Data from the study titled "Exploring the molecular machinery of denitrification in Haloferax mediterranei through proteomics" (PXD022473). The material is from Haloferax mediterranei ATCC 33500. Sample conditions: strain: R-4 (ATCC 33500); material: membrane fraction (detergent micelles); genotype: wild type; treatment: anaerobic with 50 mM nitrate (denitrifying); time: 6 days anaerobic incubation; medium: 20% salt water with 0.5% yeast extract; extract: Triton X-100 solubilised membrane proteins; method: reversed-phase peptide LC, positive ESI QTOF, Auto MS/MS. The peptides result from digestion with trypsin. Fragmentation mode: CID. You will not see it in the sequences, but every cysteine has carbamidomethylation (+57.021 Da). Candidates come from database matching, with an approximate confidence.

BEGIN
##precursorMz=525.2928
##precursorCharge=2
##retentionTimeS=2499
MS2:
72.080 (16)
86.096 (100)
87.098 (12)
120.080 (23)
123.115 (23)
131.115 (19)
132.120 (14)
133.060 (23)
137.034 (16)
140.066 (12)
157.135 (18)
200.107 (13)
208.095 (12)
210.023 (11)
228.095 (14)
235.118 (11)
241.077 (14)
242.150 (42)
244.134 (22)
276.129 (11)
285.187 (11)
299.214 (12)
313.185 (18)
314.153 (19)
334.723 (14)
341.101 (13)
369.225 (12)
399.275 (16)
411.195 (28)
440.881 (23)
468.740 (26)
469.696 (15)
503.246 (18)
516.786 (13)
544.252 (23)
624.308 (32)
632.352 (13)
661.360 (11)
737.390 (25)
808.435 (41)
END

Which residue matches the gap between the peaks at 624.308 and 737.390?
The gap is 113.082, which matches leucine or isoleucine (L/I), residue mass 113.084.

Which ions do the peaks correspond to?
72.080 V immonium; 86.096 L/I immonium; 87.098 L/I immonium M+1; 235.118 internal PH; 242.150 b2; 285.187 a3; 313.185 b3; 411.195 y4; 468.740 y10(2+); 516.786 p-NH3(2+); 624.308 y7; 737.390 y8; 808.435 y9

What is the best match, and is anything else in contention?
IQALGGVPHAS (99%)

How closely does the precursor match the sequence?
Error +4.3 ppm vs. calculated m/z 525.2905.

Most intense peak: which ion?
The peak at m/z 86.096 belongs to L/I immonium, i.e. the immonium ion of leucine or isoleucine.

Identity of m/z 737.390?
The signal at m/z 737.390 corresponds to y8, namely the last 8 residues (LGGVPHAS), charge 1+.